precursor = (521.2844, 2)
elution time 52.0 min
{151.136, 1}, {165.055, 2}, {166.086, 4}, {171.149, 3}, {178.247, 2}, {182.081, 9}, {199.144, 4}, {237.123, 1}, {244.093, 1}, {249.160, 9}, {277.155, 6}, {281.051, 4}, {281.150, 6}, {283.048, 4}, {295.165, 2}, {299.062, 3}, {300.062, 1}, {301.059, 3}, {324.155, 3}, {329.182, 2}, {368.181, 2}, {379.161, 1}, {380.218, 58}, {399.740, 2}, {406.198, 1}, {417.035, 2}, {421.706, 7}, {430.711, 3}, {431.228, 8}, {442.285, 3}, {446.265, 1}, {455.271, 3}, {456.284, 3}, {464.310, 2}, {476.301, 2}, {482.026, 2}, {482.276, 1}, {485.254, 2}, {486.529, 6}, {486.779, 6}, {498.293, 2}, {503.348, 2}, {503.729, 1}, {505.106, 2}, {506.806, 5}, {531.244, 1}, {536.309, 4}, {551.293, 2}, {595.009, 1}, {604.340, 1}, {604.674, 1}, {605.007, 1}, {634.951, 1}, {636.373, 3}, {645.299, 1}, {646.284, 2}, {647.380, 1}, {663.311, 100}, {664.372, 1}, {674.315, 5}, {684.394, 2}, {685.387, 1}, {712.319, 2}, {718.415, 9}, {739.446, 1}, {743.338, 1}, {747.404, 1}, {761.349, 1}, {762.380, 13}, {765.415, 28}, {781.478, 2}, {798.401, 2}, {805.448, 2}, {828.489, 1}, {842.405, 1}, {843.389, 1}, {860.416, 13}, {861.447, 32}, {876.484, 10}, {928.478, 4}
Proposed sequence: IYEKLASAF (very strong, 99%)
PTMs: none
Elemental formula: C50H76N10O14
Precursor error: -0.0 ppm
Source protein: Signal recognition particle subunit SRP68 (SRP68, Q9UHB9)
Location: 217-225
Species: Homo sapiens
Measured neutral mass: 1040.554 Da
Residues the ladder does not order: K4-L5
Fragment ions:
166.086 y1
237.123 y2
249.160 a2
277.155 b2
324.155 y3
406.198 b3
636.373 y6
647.380 b5
718.415 b6
747.404 y7-H2O
765.415 y7
805.448 b7
876.484 b8
928.478 y8
Another precursor seems to contribute: SQYQGVVVY, charge 2, m/z 521.76; its peaks: y1 182.081, y2 281.150, b3 379.161, y3 380.218, y5 536.309, b6 663.311, y6 664.372, b7 762.380, b8 861.447

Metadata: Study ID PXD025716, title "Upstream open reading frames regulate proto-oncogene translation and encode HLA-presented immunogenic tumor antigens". This sample is of Homo sapiens origin. Experimental condition: material: CD34-enriched hematopoietic progenitor cells from mobilized blood; clinical group: benign (no hematological malignancy); extract: HLA class I peptides (W6/32 immunoaffinity); method: nano-LC-MS/MS, Orbitrap Fusion Lumos, CID, positive. No protease step here; the peptides were measured undigested. The spectra were recorded with CID fragmentation.